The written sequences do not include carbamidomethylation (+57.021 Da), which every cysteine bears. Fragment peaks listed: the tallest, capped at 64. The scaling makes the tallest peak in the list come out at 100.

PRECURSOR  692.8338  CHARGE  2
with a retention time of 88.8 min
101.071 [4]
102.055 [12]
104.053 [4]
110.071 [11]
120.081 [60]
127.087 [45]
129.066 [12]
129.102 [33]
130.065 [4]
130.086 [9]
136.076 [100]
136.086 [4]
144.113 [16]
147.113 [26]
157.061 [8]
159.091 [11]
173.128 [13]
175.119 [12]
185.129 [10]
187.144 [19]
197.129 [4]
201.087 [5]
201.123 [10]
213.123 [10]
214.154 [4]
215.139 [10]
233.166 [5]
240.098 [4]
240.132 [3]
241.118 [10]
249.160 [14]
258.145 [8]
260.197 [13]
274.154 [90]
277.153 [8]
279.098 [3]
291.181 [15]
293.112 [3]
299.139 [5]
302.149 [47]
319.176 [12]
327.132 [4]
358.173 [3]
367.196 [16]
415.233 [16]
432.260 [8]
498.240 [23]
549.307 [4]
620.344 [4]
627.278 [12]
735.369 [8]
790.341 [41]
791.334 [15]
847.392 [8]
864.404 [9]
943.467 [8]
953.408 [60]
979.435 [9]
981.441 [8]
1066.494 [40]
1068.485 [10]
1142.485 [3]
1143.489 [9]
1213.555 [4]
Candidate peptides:
1) [Carbamyl]-KFLYYEMGYK - probable, 85%
2) K[Carbamyl]FLYYEMGYK - outside chance, 15%
The peaks do not settle the modification site.
Precursor error: -0.2 ppm
Matched intensity: 58%
Bond coverage: 8 of 9
Source protein: Glycerol-3-phosphate dehydrogenase, mitochondrial (GPD2, P43304)
Location: 597-606
Neutral mass: 1383.653 Da
Fragment ions (top candidate): [(147.113, "y1"), (367.196, "y3"), (498.240, "y4"), (627.278, "y5"), (790.341, "y6"), (953.408, "y7"), (1066.494, "y8"), (1213.555, "y9"), (319.176, "b2"), (432.260, "b3"), (129.102, "y1-H2O"), (130.086, "y1-NH3"), (302.149, "b2-NH3"), (415.233, "b3-NH3"), (144.113, "a1"), (291.181, "a2"), (249.160, "int(LY-CO)"), (277.153, "int(LY)"), (293.112, "int(YE)"), (299.139, "int(YY-CO)"), (327.132, "int(YY)"), (102.055, "Imm-E"), (104.053, "Imm-M"), (120.081, "Imm-F"), (136.076, "Imm-Y")]

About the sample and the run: Taxonomy: Homo sapiens. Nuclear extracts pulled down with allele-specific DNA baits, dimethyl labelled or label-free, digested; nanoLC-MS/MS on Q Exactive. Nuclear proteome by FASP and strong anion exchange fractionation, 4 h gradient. Sample conditions: strain: LoVo. The peptides result from digestion with trypsin. Frag. method: HCD.